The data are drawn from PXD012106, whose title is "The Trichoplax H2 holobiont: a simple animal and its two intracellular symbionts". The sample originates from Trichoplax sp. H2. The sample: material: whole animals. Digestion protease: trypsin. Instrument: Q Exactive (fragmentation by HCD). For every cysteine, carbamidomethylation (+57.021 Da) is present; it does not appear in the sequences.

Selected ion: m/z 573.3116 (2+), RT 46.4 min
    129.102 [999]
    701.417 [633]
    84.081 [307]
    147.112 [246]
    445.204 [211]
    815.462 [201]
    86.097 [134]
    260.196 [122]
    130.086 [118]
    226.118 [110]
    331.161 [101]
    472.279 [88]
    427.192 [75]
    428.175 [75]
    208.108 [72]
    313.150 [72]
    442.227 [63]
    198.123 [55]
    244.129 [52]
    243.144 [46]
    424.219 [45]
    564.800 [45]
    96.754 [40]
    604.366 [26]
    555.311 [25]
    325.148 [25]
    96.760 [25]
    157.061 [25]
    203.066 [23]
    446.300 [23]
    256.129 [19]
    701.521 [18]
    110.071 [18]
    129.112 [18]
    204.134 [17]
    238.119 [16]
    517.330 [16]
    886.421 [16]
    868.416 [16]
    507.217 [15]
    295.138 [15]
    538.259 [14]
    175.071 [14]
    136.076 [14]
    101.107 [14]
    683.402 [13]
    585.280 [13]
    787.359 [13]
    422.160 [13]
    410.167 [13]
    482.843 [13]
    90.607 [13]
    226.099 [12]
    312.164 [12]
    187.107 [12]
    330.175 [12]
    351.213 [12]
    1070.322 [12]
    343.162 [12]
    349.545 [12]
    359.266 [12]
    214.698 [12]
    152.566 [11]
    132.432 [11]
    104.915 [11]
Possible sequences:
  DSKNLNDIVK [moderate, 65%]
  DSKNLNDVIK [very low, 35%]
Two adjacent residues could be the other way round.
Peak assignments, assuming the first: imm. K-NH3 (84.081), imm. L/I (86.097), imm. K (101.107), y1-H2O (129.102), y1-NH3 (130.086), y1 (147.112), a2 (175.071), b2 (203.066), internal-KN (243.144), internal-SKN-H2O (312.164), b3-H2O (313.150), internal-SKN (330.175), b3 (331.161), internal-LND (343.162), y6(2+) (351.213), y3 (359.266), b4-H2O (427.192), b4-NH3 (428.175), internal-NDIV (442.227), b4 (445.204), y8(2+) (472.279), prec-NH3(2+) (564.800), y6-H2O (683.402), y6 (701.417), b7 (787.359), y7 (815.462)